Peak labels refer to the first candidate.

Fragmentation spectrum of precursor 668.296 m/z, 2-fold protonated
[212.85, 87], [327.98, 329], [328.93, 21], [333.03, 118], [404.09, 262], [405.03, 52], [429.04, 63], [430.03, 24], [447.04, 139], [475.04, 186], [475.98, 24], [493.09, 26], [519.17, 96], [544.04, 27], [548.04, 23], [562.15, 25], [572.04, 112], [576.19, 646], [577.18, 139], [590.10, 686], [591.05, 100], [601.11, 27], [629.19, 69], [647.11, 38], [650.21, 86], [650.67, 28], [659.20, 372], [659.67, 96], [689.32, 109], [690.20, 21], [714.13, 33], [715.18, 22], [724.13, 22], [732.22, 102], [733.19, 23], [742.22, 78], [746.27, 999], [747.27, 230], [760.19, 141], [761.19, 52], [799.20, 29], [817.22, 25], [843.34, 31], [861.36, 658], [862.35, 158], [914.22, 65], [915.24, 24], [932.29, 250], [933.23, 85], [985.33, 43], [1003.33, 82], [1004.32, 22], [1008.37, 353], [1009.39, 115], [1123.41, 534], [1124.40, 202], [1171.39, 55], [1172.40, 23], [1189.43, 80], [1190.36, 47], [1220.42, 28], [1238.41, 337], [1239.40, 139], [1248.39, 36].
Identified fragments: 333.03 (y2 +WK); 404.09 (y3 +A); 519.17 (y4 +D); 576.19 (y5 +G); 689.32 (y6 +L); 746.27 (y7 +G); 861.36 (y8 +D); 1008.37 (y9 +F); 1123.41 (y10 +D); 1238.41 (y11 +D); 212.85 (b2 +PD); 327.98 (b3 +D); 475.04 (b4 +F); 590.10 (b5 +D); 647.11 (b6 +G); 760.19 (b7 +L); 817.22 (b8 +G); 932.29 (b9 +D); 1003.33 (b10 +A); 1189.43 (b11 +W); 843.34 (y8-H2O); 1220.42 (y11-H2O); 572.04 (b5-H2O); 629.19 (b6-H2O); 742.22 (b7-H2O); 799.20 (b8-H2O); 914.22 (b9-H2O); 985.33 (b10-H2O); 1171.39 (b11-H2O); 447.04 (a4); 732.22 (a7); 659.20 (p-H2O(2+)); 405.03 (y3 M+1); 475.98 (b4 M+1); 577.18 (y5 M+1); 591.05 (b5 M+1); 690.20 (y6 M+1); 747.27 (y7 M+1); 761.19 (b7 M+1); 862.35 (y8 M+1); 933.23 (b9 M+1); 1004.32 (b10 M+1); 1009.39 (y9 M+1); 1124.40 (y10 M+1); 1172.40 (b11-H2O M+1); 1190.36 (b11 M+1); 1239.40 (y11 M+1)
Proposed peptide: PDDFDGLGDAWK
Match confidence: 0.99
Could also be: none found
Molecular formula: C60H82N14O21
Termini: one end was not made by the enzyme

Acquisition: This sample is of Rhizobium cf. leguminosarum origin. Whole-cell lysates in SDS buffer, acetone precipitation, urea/thiourea resuspension, TCEP reduction, chloroacetamide alkylation, overnight trypsin digestion, C18 StageTip cleanup; label-free DDA on LTQ Orbitrap Elite. Recorded for this sample: material: whole cell lysate; treatment: sulfoquinovose. Protein digestion was performed with trypsin. Spectra were recorded on LTQ Orbitrap Elite using CID fragmentation. Fragments were measured at unit resolution, so match them within 0.5 m/z.